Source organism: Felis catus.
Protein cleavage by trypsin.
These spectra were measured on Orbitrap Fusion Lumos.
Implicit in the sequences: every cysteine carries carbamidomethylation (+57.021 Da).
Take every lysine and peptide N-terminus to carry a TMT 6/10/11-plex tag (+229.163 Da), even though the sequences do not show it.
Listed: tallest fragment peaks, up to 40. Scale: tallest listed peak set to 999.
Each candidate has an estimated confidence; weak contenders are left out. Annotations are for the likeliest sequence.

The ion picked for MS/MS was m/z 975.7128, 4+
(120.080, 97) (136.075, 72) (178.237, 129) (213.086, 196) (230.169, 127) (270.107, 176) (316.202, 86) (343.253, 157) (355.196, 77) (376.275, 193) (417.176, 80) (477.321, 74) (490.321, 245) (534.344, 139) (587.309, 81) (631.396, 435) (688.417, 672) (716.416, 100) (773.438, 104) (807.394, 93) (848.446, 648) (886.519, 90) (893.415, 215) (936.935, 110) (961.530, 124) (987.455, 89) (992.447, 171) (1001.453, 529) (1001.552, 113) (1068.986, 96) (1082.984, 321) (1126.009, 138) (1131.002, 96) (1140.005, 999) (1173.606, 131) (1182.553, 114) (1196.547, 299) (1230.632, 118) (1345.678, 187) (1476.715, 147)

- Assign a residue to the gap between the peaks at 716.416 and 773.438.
  Difference 57.022, in line with glycine (G) (residue mass 57.021).

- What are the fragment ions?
  376.275: y1 | 477.321: y2 | 534.344: y3 | 631.396: y4 | 316.202: y4^2 | 688.417: y5 | 848.446: y6 | 961.530: y7 | 1173.606: y9 | 587.309: y9^2 | 343.253: b1 | 490.321: b2 | 716.416: b4 | 773.438: b5 | 886.519: b6 | 1001.552: b7 | 1345.678: b10 | 1476.715: b11 | 807.394: b12^2 | 893.415: b14^2 | 936.935: b15^2 | 1001.453: b16^2 | 1082.984: b17^2 | 1140.005: b18^2 | 1196.547: b19^2 | 992.447: b16-H2O^2 | 1131.002: b18-H2O^2 | 213.086: int PD | 270.107: int GPD | 417.176: int FGPD | 120.080: imm. F | 136.075: imm. Y | 230.169: whole tag

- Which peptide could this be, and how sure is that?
  1) LFPEGLDQTDMHGDSEYNIMFGPDICGPGTK [near certain]